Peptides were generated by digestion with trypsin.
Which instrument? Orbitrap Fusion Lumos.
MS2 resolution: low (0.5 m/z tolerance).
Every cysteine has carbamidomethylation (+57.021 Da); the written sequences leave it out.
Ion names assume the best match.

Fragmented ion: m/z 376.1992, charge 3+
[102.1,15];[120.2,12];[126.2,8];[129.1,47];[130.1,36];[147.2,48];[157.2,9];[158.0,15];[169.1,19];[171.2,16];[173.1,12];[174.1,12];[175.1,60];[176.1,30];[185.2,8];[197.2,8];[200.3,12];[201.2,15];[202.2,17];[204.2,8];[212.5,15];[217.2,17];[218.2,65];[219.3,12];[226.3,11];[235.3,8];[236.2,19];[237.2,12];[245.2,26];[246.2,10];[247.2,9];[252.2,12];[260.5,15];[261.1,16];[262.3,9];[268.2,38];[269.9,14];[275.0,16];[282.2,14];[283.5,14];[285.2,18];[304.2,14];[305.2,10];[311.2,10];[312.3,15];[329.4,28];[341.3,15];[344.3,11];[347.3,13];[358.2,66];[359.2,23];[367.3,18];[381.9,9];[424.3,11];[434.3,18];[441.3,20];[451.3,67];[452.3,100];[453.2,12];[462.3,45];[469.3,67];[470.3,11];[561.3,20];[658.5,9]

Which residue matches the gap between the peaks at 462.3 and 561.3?
The two peaks differ by 99.0; this matches valine (V), residue mass 99.1.

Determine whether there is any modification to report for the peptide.
No, none to report.

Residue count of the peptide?
The peptide is 10 residues long.

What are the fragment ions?
129.1 y1-H2O
147.2 y1
201.2 y2-NH3
218.2 y2
235.3 b4++
268.2 b2-NH3
285.2 b2
347.3 y3
451.3 b4-H2O
452.3 b4-NH3
453.2 b4-NH3 iso1
462.3 y4
469.3 b4
470.3 b4 iso1
561.3 y5

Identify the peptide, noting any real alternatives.
  QRPSPVDEAK - fairly high

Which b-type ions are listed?
b2 and b4.

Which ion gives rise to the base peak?
Peak m/z 452.3 -> b4-NH3: the first 4 residues (QRPS), charge 1+ after loss of ammonia.